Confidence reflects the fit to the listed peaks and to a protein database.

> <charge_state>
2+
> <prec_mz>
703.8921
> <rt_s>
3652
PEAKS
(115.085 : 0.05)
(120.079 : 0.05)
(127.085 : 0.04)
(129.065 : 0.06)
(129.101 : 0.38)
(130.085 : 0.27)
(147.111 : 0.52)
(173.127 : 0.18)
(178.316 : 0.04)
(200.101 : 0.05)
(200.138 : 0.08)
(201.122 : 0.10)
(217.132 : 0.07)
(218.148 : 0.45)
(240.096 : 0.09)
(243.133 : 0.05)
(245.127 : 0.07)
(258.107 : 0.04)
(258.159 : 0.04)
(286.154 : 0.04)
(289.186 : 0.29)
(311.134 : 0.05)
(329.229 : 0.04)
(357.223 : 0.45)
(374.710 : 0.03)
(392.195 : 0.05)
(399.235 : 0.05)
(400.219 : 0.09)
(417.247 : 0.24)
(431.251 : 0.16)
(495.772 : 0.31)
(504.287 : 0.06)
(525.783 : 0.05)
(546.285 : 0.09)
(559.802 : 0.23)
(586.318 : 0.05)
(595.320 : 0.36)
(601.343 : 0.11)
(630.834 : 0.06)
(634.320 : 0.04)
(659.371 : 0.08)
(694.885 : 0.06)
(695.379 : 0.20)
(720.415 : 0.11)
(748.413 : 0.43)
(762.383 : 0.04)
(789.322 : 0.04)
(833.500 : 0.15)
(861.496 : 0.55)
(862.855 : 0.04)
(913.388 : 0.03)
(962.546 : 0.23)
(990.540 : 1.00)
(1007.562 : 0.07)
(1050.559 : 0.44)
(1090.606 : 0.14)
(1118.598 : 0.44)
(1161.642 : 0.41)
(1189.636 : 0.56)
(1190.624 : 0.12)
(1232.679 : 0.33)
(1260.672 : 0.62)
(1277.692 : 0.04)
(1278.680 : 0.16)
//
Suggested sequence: SLRPFFLEQAAK
Estimated probability: 0.99
Other possibilities: none found
Monoisotopic mass: 1405.7718 Da; Precursor error: -1.5 ppm; Cleavages seen: 9 of 11; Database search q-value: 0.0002; Measured neutral mass: 1405.770 Da; Stretches of unproven order: S1-L2, P4-F5
Explained peaks: 147.111 y(1) | 218.148 y(2) | 289.186 y(3) | 417.247 y(4) | 546.285 y(5) | 659.371 y(6) | 1050.559 y(9) | 525.783 y(9)^2 | 201.122 b(2) | 357.223 b(3) | 601.343 b(5) | 748.413 b(6) | 374.710 b(6)^2 | 861.496 b(7) | 431.251 b(7)^2 | 990.540 b(8) | 495.772 b(8)^2 | 1118.598 b(9) | 559.802 b(9)^2 | 1189.636 b(10) | 595.320 b(10)^2 | 1260.672 b(11) | 630.834 b(11)^2 | 129.101 y(1)-H2O | 130.085 y(1)-NH3 | 200.138 y(2)-H2O | 399.235 y(4)-H2O | 400.219 y(4)-NH3 | 586.318 b(10)-H2O^2 | 173.127 a(2) | 329.229 a(3) | 720.415 a(6) | 833.500 a(7) | 962.546 a(8) | 1090.606 a(9) | 1161.642 a(10) | 1232.679 a(11) | 694.885 p-H2O^2 | 695.379 p-NH3^2 | 200.101 int(QA) | 217.132 int(PF-CO) | 240.096 int(EQ-H2O) | 243.133 int(LE) | 245.127 int(PF) | 258.107 int(EQ) | 392.195 int(PFF) | 634.320 int(PFFLE) | 762.383 int(PFFLEQ) | 120.079 immonium F

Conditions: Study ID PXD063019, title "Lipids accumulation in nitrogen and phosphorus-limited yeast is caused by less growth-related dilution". Organisms in this study: Yarrowia lipolytica and Rhodotorula toruloides. Digestion enzyme: trypsin. Fragmented by HCD.